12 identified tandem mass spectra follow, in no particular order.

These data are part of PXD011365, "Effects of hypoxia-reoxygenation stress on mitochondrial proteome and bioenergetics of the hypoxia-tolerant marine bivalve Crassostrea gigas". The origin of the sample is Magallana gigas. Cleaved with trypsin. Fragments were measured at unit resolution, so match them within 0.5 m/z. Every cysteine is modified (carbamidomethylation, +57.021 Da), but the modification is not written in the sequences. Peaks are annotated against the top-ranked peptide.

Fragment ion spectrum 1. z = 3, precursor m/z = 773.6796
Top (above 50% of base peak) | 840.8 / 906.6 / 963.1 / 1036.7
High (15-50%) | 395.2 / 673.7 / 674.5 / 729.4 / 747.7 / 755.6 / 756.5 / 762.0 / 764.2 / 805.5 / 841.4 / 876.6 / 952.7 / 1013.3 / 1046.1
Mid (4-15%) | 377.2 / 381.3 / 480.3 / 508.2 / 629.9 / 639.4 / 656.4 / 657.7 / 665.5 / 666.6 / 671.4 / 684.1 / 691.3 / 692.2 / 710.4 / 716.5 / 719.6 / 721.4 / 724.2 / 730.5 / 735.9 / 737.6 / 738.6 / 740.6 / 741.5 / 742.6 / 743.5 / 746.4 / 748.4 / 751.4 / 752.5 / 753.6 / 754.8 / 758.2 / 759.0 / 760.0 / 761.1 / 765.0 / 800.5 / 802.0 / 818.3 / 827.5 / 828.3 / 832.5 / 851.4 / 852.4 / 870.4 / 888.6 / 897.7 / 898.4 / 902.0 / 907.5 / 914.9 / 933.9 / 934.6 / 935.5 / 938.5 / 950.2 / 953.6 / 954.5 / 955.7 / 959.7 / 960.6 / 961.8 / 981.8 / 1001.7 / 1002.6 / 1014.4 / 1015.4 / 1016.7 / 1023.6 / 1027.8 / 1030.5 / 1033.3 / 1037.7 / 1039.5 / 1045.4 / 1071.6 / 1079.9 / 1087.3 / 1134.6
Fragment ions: y3 381.3, y5 656.4, y6 755.6, y7 870.4, y9 1134.6, y11(2+) 684.1, y12(2+) 719.6, y14(2+) 805.5, y15(2+) 840.8, y16(2+) 906.6, y17(2+) 963.1, y18(2+) 1036.7, b3 395.2, b4 508.2, b6 710.4, b3-H2O 377.2, y12(3+) or a4 480.3, y6 iso1 756.5
Possible peptides:
- CSFLMADGATMTYDVFQPHK - very strong, 99%
Bond coverage: 12 of 19
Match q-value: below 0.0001

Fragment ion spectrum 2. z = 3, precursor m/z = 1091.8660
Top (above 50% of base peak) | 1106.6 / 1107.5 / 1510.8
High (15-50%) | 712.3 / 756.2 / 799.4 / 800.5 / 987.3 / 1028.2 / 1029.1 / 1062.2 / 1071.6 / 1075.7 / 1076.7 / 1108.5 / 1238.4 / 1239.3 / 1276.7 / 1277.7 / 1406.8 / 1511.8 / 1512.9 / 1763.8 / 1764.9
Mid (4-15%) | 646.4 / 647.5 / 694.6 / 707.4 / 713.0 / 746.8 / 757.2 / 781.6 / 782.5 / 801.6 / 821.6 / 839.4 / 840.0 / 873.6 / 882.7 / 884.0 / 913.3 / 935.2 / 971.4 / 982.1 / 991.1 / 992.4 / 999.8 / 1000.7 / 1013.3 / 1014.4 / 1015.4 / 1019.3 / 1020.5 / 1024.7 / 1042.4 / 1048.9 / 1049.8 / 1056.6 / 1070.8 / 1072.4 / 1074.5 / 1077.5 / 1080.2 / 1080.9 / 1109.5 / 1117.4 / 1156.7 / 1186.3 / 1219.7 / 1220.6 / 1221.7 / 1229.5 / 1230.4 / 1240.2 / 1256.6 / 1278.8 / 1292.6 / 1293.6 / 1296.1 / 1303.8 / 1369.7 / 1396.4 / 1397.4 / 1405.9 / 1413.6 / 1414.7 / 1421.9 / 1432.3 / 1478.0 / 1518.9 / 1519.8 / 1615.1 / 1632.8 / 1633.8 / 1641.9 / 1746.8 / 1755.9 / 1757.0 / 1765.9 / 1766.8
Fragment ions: y6 646.4, y10 1106.6, y11 1219.7, y12 1276.7, y13 1413.6, y13(2+) 707.4, y14 1510.8, y14(2+) 756.2, y15 1641.9, y15(2+) 821.6, y16 1755.9, y22(2+) 1238.4, y23(2+) 1296.1, y26(3+) 987.3, y28(3+) 1048.9, b7 799.4, b9 1042.4, b11 1292.6, b13 1518.9, b14 1632.8, b15 1763.8, b17(2+) 999.8, b18(2+) 1028.2, b25(2+) 1421.9, b15-NH3 1746.8, b19-H2O(2+) 1075.7, b7 iso1 800.5, y10 iso1 1107.5, y11 iso1 1220.6, y12 iso1 1277.7, y14 iso1 1511.8, b14 iso1 1633.8, y16 iso1 1757.0, b15 iso1 1764.9
Possible peptides:
- EADRVLDNESYLLNMPHGLPSFETIEAGR - very strong, 99%
Bond coverage: 15 of 28
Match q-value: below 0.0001

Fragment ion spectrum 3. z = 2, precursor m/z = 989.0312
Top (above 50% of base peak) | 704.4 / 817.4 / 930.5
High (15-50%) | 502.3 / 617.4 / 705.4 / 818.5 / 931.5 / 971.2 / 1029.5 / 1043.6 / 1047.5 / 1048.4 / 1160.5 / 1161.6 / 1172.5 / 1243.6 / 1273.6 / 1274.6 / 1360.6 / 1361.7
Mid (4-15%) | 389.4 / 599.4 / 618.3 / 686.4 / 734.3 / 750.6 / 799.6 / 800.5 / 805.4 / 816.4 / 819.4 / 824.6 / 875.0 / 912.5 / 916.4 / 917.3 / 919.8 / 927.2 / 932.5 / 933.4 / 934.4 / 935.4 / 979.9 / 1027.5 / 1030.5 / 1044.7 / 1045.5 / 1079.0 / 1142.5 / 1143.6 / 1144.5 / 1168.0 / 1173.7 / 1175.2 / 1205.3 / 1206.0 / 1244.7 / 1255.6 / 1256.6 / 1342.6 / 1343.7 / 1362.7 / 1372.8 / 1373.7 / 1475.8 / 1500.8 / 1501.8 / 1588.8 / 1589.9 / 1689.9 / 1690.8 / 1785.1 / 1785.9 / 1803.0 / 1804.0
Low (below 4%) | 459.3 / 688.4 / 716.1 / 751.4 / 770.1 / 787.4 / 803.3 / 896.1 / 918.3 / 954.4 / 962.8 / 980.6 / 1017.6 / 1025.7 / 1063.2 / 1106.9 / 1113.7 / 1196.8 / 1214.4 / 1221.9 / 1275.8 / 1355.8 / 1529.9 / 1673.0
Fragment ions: y3 389.4, y4 502.3, y5 617.4, y6 704.4, y7 817.4, y8 930.5, y9 1043.6, y11 1243.6, y12 1372.8, y13 1500.8, y14(2+) 824.6, y15(2+) 875.0, b6 734.3, b7 805.4, b8 934.4, b9 1047.5, b10 1160.5, b11 1273.6, b12 1360.6, b13 1475.8, b14 1588.8, b15 1689.9, b16 1803.0, y5-H2O 599.4, y6-H2O 686.4, y8-H2O 912.5, y12-NH3 1355.8, b4-H2O 459.3, b7-H2O 787.4, b8-H2O 916.4, b8-NH3 917.3, b9-H2O 1029.5, b10-H2O 1142.5, b11-H2O 1255.6, b12-H2O 1342.6, b16-NH3 1785.9, precursor-H2O(2+) 979.9, y5 iso1 618.3, y6 iso1 705.4, y7 iso1 818.5, b8-NH3 iso1 918.3, y8 iso1 931.5, b8 iso1 935.4, y9 iso1 1044.7, b9 iso1 1048.4, b10-H2O iso1 1143.6, b10 iso1 1161.6, y11 iso1 1244.7, b11 iso1 1274.6, b12 iso1 1361.7, y12 iso1 1373.7, y13 iso1 1501.8, b14 iso1 1589.9, b16 iso1 1804.0
Possible peptides:
- DLTFQEAEILLSDLTLR - very strong, 99%
Bond coverage: 15 of 16
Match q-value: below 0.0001

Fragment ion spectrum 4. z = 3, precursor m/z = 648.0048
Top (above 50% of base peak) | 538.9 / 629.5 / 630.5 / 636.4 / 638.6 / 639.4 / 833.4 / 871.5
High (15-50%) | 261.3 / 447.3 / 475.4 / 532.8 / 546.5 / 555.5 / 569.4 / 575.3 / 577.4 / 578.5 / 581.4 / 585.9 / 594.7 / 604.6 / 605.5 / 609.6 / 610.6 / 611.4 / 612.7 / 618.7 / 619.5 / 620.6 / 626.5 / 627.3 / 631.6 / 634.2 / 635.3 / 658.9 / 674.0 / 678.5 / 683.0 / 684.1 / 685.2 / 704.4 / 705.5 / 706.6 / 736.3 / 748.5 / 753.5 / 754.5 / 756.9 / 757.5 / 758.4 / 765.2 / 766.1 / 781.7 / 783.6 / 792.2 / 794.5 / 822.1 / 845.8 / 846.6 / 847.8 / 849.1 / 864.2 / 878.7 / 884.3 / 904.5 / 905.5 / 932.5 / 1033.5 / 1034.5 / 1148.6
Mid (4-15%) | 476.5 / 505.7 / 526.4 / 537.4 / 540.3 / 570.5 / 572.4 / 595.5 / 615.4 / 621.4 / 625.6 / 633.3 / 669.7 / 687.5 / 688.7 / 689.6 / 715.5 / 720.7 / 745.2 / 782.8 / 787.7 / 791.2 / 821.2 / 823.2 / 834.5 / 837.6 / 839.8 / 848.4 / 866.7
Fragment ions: y4 447.3, y5 575.3, y6 704.4, y7 833.4, y8 932.5, y10(2+) 594.7, y11(2+) 658.9, y12(2+) 715.5, y14(2+) 794.5, b6 626.5, b7 754.5, b10(2+) 555.5, b13(2+) 748.5, b14(2+) 792.2, b15(2+) 849.1, b10-H2O(2+) 546.5, y7 iso1 834.5
Possible peptides:
- QLISALQQQVEEQSNAR - strong, 90%
Bond coverage: 11 of 16
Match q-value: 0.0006

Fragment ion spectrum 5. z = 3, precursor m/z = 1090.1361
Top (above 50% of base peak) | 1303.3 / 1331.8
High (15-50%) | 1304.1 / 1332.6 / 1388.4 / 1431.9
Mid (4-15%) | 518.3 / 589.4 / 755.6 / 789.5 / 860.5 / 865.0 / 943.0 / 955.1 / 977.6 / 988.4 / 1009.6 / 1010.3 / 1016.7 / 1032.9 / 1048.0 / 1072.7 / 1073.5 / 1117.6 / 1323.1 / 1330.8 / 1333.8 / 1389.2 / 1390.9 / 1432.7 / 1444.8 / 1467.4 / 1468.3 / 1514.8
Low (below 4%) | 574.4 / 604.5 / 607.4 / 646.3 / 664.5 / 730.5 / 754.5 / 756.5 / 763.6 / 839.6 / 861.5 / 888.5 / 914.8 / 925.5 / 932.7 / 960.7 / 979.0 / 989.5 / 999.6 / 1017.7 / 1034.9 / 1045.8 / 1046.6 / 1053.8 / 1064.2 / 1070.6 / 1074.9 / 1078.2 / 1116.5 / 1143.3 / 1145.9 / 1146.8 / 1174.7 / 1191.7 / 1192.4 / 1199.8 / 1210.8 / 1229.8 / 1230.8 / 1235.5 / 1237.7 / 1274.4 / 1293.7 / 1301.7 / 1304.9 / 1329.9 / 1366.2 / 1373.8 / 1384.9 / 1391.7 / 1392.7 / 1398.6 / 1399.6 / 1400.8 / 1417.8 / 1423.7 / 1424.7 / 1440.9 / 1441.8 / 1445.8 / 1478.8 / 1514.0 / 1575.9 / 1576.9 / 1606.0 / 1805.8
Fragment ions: y8 925.5, y16(2+) 865.0, y18(2+) 943.0, y20(2+) 1072.7, y24(2+) 1303.3, y25(2+) 1331.8, y26(2+) 1388.4, y27(2+) 1431.9, y28(2+) 1467.4, b6 607.4, b10 977.6, b12 1237.7
Possible peptides:
- DGYASLGPSEFLFGVYDGHGGCGCSSTVSER - very strong, 99%
Bond coverage: 11 of 30
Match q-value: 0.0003

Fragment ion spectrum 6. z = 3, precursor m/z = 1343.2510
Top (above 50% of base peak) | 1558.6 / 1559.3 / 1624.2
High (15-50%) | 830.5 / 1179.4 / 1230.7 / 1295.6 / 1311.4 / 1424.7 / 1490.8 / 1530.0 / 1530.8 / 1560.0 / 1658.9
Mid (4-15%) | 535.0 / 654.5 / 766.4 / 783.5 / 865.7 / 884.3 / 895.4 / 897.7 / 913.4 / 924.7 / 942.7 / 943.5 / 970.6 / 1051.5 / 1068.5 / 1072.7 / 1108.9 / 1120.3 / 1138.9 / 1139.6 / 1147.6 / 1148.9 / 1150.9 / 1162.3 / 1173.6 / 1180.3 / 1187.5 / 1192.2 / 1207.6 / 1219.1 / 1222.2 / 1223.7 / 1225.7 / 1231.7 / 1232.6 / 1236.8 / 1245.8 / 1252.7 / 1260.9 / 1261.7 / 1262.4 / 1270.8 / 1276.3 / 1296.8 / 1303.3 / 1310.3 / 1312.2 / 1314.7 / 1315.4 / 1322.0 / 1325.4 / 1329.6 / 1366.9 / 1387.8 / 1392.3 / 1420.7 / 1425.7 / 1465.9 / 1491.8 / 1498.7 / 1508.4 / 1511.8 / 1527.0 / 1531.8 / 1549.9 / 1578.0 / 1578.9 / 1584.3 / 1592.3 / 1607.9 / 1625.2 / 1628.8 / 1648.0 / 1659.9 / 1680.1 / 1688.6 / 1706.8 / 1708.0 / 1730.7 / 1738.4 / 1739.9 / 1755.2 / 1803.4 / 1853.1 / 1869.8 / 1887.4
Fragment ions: y9 1173.6, y10 1230.7, y12 1490.8, y14 1658.9, y18(2+) 1072.7, y19(2+) 1150.9, y20(2+) 1179.4, y25(2+) 1530.0, b5 654.5, b8 970.6, b27(2+) 1607.9, y7 or b7 913.4, y21(2+) or b21-H2O(2+) 1260.9, y26(2+) or b26(2+) 1558.6, y10 iso1 1231.7, y12 iso1 1491.8, y14 iso1 1659.9
Possible peptides:
- EYMETQMGPDYYYGRPYPQPAM(+15.99)IGPYVYDMETR - strong, 85%
- another sequence or form - very weak, 15%
Bond coverage: 10 of 32
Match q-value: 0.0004

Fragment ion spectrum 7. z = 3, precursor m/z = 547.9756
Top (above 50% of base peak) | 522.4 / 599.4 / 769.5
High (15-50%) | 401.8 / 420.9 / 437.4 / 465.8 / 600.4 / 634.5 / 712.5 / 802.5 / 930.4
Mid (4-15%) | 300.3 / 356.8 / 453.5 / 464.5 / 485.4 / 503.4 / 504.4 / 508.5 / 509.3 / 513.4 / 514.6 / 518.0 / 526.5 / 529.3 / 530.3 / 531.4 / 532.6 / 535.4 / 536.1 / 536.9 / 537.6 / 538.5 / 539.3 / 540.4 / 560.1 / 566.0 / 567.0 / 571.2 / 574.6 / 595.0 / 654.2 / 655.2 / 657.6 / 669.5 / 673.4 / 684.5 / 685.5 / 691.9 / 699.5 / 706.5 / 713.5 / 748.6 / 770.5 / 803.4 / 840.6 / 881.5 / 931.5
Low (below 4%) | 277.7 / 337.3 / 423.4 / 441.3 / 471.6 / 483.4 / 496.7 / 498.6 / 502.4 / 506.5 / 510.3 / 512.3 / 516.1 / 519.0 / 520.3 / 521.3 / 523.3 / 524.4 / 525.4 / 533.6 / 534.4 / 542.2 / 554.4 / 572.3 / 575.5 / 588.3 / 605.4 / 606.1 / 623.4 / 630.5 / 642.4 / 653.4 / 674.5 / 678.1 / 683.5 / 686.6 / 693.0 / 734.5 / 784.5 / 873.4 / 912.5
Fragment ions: y4 502.4, y5 599.4, y5(2+) 300.3, y6 712.5, y7 769.5, y8 840.6, y8(2+) 420.9, b6 673.4, b7 802.5, b7(2+) 401.8, b8(2+) 437.4, b9 930.4, b9(2+) 465.8, b10(2+) 522.4, b13(2+) 691.9, b14(2+) 748.6, y5 iso1 600.4, b6 iso1 674.5, y6 iso1 713.5, y7 iso1 770.5, b7 iso1 803.4, b9 iso1 931.5
Possible peptides:
- MVESLLEAGLPEIIK - very strong, 99%
Bond coverage: 8 of 14
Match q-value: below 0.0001

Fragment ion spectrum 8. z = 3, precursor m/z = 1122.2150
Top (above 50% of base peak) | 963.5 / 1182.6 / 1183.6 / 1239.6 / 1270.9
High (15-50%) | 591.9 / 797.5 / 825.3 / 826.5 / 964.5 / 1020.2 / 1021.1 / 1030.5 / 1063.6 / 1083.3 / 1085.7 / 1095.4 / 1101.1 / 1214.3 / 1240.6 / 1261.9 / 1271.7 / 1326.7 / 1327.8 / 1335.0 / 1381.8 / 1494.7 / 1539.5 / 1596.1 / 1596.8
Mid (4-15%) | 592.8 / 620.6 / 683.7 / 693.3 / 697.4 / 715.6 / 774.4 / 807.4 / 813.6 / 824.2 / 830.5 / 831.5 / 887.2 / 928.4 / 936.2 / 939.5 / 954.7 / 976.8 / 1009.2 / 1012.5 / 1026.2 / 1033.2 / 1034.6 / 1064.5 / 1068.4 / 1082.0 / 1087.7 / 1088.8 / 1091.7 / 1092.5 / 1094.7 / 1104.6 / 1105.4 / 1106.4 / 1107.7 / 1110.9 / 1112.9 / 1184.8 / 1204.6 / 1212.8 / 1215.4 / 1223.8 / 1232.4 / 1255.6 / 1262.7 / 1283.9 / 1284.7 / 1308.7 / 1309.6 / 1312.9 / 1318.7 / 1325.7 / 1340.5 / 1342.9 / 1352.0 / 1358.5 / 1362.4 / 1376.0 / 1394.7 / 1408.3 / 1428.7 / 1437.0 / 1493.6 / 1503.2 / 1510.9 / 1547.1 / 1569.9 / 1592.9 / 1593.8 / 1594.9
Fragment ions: y6 715.6, y7 830.5, y10 1085.7, y11 1182.6, y11(2+) 591.9, y12 1239.6, y13 1326.7, y15 1510.9, y16(2+) 813.6, y17(2+) 887.2, y25(2+) 1270.9, y27(2+) 1408.3, y28(2+) 1437.0, b7 825.3, b13 1394.7, b14 1493.6, b15 1592.9, b18(2+) 963.5, b19(2+) 1020.2, b20(2+) 1063.6, b30(2+) 1539.5, b31(2+) 1596.1, y13-H2O 1308.7, b7-H2O 807.4, b21-H2O(2+) 1083.3, b6 or y6-H2O 697.4, b26(2+) or y26-H2O(2+) 1325.7, b7 iso1 826.5, y11 iso1 1183.6, y12 iso1 1240.6, y13 iso1 1327.8
Possible peptides:
- SYIEGFQPSQADAVVFDALSGPPSADLENALR - very strong, 99%
Bond coverage: 17 of 31
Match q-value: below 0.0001

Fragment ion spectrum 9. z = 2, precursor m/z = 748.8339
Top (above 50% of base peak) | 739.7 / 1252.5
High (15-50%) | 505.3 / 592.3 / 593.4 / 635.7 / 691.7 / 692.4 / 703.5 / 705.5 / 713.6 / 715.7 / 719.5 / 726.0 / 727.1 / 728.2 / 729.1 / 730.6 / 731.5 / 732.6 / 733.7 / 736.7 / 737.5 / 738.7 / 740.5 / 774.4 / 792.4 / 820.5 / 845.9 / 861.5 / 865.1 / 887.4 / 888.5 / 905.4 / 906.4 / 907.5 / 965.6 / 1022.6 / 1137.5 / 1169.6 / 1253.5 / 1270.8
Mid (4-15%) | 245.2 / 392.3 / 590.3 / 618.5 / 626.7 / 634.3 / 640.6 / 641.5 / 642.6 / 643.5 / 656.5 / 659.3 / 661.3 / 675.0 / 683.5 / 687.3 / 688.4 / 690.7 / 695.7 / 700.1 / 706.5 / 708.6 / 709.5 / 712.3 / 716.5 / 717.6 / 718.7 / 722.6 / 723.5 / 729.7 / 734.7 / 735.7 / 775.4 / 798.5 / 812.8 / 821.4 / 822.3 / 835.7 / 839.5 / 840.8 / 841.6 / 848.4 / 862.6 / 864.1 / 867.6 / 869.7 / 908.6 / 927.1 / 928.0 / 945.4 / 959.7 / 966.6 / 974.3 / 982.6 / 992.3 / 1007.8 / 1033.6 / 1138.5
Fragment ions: y3 392.3, y4 505.3, y5 592.3, y6 705.5, y7 820.5, y8 907.5, y9 1022.6, y10 1137.5, y11 1252.5, y12(2+) 692.4, b2 245.2, b5 590.3, b8 905.4, b9 992.3, b8-H2O 887.4, precursor-H2O(2+) 739.7, y5 iso1 593.4, y6 iso1 706.5, y7 iso1 821.4, y8 iso1 908.6, y10 iso1 1138.5, y11 iso1 1253.5
Possible peptides:
- IMDDDSDLSLNMK - very strong, 99%
Bond coverage: 10 of 12
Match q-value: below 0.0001

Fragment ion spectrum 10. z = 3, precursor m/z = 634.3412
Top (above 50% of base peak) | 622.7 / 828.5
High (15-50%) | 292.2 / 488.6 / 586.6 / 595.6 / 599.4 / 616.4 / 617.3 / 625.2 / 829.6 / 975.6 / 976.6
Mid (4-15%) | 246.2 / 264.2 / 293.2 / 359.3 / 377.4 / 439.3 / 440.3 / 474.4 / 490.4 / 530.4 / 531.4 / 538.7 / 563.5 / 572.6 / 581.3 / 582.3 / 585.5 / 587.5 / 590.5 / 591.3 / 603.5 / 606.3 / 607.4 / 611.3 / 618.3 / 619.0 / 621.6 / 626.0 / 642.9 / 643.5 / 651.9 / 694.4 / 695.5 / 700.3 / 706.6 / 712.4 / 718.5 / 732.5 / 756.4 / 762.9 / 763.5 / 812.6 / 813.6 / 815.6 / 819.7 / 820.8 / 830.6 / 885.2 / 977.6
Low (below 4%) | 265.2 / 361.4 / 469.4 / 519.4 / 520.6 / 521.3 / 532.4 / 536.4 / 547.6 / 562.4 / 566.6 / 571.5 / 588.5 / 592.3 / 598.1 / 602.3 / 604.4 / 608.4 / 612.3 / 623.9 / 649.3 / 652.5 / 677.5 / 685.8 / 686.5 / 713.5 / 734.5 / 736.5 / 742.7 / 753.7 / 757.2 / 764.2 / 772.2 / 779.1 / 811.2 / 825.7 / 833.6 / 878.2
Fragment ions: y4 490.4, y5 603.5, y6 732.5, y7 833.6, y10(2+) 595.6, b5 599.4, b6 712.4, b13(2+) 762.9, b5-H2O 581.3, b6-H2O 694.4, y5 iso1 604.4, b6-H2O iso1 695.5, b6 iso1 713.5
Possible peptides:
- ELENLILENTELLETK - very strong, 99%
Bond coverage: 7 of 15
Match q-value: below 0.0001

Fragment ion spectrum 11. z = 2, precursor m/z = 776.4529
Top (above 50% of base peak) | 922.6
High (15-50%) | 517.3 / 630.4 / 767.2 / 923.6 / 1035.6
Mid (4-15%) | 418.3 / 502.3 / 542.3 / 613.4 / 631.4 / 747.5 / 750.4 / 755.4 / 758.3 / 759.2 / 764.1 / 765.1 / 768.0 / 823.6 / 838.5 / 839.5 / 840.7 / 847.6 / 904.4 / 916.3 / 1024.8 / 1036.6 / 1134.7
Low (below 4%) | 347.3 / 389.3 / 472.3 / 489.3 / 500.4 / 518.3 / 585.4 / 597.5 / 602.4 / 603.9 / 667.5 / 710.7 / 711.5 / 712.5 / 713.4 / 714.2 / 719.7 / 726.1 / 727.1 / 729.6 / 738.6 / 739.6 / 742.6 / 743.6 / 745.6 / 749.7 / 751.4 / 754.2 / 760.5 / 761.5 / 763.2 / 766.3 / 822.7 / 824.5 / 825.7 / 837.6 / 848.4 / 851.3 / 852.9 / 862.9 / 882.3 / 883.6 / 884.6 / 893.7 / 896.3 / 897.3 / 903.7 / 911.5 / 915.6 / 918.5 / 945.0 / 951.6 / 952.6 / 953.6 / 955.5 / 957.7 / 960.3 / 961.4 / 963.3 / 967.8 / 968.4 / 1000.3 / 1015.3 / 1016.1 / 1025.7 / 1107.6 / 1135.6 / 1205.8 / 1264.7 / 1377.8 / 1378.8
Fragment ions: y4 500.4, y5 597.5, y6 711.5, y8 922.6, y9 1035.6, y10 1134.7, y11 1205.8, b4 418.3, b5 517.3, b6 630.4, b9 955.5, b12 1264.7, b13 1377.8, b6-NH3 613.4, a5 489.3, a6 602.4, precursor-H2O(2+) 767.2, b6 iso1 631.4, y8 iso1 923.6, y9 iso1 1036.6, y10 iso1 1135.6, b13 iso1 1378.8
Possible peptides:
- FAQAVIPNNPIVIR - very strong, 99%
Bond coverage: 9 of 13
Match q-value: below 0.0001

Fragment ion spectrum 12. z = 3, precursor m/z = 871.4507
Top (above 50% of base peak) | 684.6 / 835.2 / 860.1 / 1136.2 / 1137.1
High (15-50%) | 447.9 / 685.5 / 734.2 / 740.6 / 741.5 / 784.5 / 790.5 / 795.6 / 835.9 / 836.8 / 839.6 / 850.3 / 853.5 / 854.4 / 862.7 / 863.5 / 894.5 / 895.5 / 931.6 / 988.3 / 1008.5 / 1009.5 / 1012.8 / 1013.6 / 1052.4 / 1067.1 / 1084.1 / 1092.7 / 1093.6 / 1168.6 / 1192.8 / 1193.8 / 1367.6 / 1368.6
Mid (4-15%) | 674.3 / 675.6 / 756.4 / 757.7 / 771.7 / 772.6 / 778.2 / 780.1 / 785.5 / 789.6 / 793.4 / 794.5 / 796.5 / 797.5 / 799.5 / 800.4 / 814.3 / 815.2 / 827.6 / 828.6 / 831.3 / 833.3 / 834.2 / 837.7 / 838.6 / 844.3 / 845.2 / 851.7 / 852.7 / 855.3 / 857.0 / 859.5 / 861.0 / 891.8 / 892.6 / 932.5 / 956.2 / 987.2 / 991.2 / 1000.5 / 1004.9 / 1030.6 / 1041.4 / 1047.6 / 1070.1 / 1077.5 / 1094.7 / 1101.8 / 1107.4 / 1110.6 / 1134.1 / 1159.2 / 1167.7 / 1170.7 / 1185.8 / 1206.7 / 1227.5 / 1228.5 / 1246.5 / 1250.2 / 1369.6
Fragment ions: y8 894.5, y9 1041.4, y12 1367.6, y12(2+) 684.6, y14(2+) 784.5, y15(2+) 835.2, y16(2+) 891.8, y18(2+) 1012.8, y19(2+) 1092.7, y20(2+) 1136.2, y21(2+) 1192.8, y21(3+) 795.6, y22(2+) 1250.2, b7 831.3, b15(2+) 860.1, b18(2+) 1008.5, y12 iso1 1368.6
Possible peptides:
- LDLSCNQLTSLPDNFPSLTHLVK - very strong, 99%
Bond coverage: 12 of 22
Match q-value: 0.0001